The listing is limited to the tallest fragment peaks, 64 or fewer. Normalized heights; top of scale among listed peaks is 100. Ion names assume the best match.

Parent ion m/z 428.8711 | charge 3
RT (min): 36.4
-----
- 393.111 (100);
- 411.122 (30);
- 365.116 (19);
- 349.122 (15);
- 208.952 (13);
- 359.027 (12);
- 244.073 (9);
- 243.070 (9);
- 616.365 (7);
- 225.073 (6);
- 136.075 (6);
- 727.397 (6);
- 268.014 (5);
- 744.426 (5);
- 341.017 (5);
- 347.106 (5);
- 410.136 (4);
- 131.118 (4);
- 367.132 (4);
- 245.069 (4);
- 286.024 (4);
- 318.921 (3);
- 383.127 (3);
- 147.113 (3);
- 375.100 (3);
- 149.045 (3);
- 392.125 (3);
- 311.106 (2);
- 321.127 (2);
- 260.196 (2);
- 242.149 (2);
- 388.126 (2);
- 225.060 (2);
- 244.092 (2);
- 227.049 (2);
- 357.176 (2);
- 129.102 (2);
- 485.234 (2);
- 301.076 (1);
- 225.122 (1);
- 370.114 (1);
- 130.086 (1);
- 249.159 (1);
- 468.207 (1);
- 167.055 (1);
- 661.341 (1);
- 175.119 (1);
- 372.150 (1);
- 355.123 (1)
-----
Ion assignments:
175.12,y1
661.34,y5
249.16,a2
136.08,imm Y
Proposed peptide: YLAEM(ox)SYVHR
Chance of being right: 60%
Competing matches: another sequence or form (confidence 40%)
Precursor neutral mass: 1283.591 Da

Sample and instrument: Source species: Homo sapiens. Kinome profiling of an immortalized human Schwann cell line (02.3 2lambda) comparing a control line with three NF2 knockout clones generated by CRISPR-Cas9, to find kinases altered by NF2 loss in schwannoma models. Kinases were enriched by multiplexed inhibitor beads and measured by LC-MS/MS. Recorded for this sample: strain: hTERT ipn02.3 2lambda Schwann cell line; material: cultured Schwann cells; genotype: NF2 knockout; clone: NF2 knockout clone 3; medium: DMEM with 10% fetal bovine serum; extract: multiplexed kinase inhibitor bead (MIB) enrichment. Protein digestion was performed with trypsin. Run on Q Exactive HF, fragmented with HCD.